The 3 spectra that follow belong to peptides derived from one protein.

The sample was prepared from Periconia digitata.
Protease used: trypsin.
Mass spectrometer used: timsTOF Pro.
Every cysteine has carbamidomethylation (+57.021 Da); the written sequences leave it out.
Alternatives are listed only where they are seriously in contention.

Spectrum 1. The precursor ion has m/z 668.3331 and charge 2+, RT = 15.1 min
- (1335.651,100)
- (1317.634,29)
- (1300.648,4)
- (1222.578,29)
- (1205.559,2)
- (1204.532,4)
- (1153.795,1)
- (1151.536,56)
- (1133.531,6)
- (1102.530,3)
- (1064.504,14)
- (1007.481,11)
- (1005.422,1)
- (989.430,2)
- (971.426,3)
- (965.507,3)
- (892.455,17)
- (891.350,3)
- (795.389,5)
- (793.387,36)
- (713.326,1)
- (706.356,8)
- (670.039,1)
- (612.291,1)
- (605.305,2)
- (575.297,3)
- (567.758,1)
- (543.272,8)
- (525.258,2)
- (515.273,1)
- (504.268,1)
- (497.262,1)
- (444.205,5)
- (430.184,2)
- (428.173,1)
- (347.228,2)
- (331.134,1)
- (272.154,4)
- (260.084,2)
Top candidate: IASGDVSTEEISK (99%)
Fragment ions: [(347.228, "y3"), (605.305, "y5"), (706.356, "y6"), (793.387, "y7"), (892.455, "y8"), (1007.481, "y9"), (1064.504, "y10"), (1151.536, "y11"), (1222.578, "y12"), (272.154, "b3"), (444.205, "b5"), (543.272, "b6"), (989.430, "b10"), (1102.530, "b11"), (1133.531, "y11-H2O"), (567.758, "y11-NH3 2+"), (525.258, "b6-H2O"), (612.291, "b7-H2O"), (971.426, "b10-H2O"), (1335.651, "parent"), (260.084, "int. SGD")]

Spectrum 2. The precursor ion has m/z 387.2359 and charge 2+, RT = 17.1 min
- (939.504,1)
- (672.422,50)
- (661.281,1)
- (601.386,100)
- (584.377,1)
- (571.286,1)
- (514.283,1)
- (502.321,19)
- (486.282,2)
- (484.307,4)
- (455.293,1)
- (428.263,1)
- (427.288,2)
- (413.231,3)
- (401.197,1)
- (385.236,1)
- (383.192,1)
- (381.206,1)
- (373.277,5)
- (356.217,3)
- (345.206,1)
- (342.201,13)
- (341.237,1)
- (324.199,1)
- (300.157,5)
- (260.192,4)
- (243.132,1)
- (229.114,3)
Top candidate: TAVELIK (99%)
Fragment ions: [(260.192, "y2"), (373.277, "y3"), (502.321, "y4"), (601.386, "y5"), (672.422, "y6"), (401.197, "b4"), (514.283, "b5"), (484.307, "y4-H2O"), (383.192, "b4-H2O"), (229.114, "int. VE"), (243.132, "int. EL"), (342.201, "int. VEL"), (356.217, "int. ELI")]

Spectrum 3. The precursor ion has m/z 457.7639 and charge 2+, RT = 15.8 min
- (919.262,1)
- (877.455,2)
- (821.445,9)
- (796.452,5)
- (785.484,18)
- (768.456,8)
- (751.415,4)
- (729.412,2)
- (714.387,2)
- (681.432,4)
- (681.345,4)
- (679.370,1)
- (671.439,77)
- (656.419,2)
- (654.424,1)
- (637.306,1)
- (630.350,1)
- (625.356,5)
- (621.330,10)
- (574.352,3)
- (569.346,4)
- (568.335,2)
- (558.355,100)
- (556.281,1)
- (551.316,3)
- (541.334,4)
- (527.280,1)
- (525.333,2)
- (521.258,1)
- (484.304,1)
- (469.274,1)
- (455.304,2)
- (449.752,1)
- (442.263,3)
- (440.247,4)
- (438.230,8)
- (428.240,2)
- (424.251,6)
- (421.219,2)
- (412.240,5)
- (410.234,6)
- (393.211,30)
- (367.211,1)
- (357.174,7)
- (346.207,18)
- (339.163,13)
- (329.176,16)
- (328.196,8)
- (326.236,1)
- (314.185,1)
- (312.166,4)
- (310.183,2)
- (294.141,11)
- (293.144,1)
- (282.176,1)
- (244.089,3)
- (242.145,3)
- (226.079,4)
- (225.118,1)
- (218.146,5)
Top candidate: ENLVLQAK (99%)
Fragment ions: [(218.146, "y2"), (346.207, "y3"), (558.355, "y5"), (671.439, "y6"), (785.484, "y7"), (244.089, "b2"), (357.174, "b3"), (328.196, "y3-H2O"), (442.263, "y4-NH3"), (541.334, "y5-NH3"), (654.424, "y6-NH3"), (768.456, "y7-NH3"), (226.079, "b2-H2O"), (339.163, "b3-H2O"), (438.230, "b4-H2O"), (551.316, "b5-H2O"), (679.370, "b6-H2O"), (329.176, "a3")]

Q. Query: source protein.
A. Cytochrome b-c1 complex subunit 2, mitochondrial (PDIGIT_LOCUS4020, A0A9W4U9T1).

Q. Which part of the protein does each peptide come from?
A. ENLVLQAK (114-121), TAVELIK (355-361), IASGDVSTEEISK (363-375).

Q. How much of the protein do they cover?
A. 28 of 459 residues, which is 6%.